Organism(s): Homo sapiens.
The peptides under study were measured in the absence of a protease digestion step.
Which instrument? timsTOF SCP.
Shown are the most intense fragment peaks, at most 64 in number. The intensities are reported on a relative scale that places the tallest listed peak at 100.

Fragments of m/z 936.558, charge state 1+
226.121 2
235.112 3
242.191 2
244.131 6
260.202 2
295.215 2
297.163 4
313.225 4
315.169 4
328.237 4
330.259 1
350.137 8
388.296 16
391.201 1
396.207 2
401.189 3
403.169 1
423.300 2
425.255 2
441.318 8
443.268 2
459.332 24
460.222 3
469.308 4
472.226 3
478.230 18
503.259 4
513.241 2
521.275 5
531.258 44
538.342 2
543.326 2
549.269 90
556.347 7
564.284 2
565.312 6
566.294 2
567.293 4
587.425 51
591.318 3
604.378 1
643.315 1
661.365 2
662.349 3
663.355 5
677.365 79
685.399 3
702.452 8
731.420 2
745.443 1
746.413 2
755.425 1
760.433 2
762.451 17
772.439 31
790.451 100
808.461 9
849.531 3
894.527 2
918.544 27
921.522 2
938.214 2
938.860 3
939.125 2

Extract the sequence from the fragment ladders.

The precursor has m/z 936.558 and charge 1+, which gives a neutral mass of 935.551 Da.

Here is the y series, read from the C-terminus and starting from water plus a proton (19.018):
y2 260.202: +241.184 = a gap that may be K + L/I (this step gives no order)
y3 388.296: +128.094 = K
y4 459.332: +71.036 = A
y5 587.425: +128.093 = K
y6 702.452: +115.027 = D
y7 849.531: +147.079 = F
From the end of the y ladder to the whole peptide (MH+): 87.03 = S

Stepping through the b ions from the N-terminus, beginning from a proton (1.007):
b2 235.112: +234.105 = a gap that may be A + Y, or F + S, or H + P (this step gives no order)
b3 350.137: +115.025 = D
b4 478.230: +128.093 = K
b5 549.269: +71.039 = A
b6 677.365: +128.096 = K
b7 790.451: +113.086 = L/I
Last b ion to MH+ minus water: 128.10 = K

Result: SFDKAKLK, 935.544 Da (calculated). Caveat: nothing in these steps tells L from I.

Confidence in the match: 99%
Peak assignments:
ion	m/z
b2	235.112
y2-H2O	242.191
int DK	244.131
y2	260.202
int AKL	313.225
int DKA	315.169
int KAK	328.237
b3	350.137
y3	388.296
int FDK	391.201
y4-H2O	441.318
int DKAK	443.268
y4	459.332
b4-H2O	460.222
b4	478.230
a5	521.275
b5-H2O	531.258
b5	549.269
y5	587.425
b6	677.365
y6	702.452
a7	762.451
b7-H2O	772.439
b7	790.451
y7	849.531
precursor-H2O	918.544